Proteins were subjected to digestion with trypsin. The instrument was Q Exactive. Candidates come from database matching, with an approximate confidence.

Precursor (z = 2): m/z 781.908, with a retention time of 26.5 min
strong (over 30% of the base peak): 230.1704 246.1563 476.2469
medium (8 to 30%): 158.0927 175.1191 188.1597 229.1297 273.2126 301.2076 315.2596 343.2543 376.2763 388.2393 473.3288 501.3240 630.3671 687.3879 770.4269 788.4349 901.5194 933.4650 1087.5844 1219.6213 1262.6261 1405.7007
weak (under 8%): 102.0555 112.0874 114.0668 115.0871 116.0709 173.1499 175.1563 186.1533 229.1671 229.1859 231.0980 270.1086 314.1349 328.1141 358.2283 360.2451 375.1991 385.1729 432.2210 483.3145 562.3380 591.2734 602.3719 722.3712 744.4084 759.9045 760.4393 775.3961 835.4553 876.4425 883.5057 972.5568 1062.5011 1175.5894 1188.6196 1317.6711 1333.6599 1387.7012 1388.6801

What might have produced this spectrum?
(tmt)-ASLEGTLADTEAR - 0.99

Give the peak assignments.
102.0555 → immonium E
112.0874 → immonium R-NH3
158.0927 → y1-NH3
175.1191 → y1
229.1297 → y2-NH3
230.1704 → intact tag
231.0980 → TE internal
246.1563 → y2
273.2126 → a1
301.2076 → b1
360.2451 → a2
375.1991 → y3
388.2393 → b2
473.3288 → a3
476.2469 → y4
483.3145 → b3-H2O
501.3240 → b3
591.2734 → y5
602.3719 → a4
630.3671 → b4
687.3879 → b5
760.4393 → a6
770.4269 → b6-H2O
775.3961 → y7
788.4349 → b6
876.4425 → y8
883.5057 → b7-H2O
901.5194 → b7
933.4650 → y9
972.5568 → b8
1062.5011 → y10
1087.5844 → b9
1175.5894 → y11
1262.6261 → y12
1317.6711 → b11
Likely also present: (tmt)-IPESAIC(cam)GEK(tmt) [z=2] - y1 376.2763, y3 562.3380, y4 722.3712, y5 835.4553, y9 1219.6213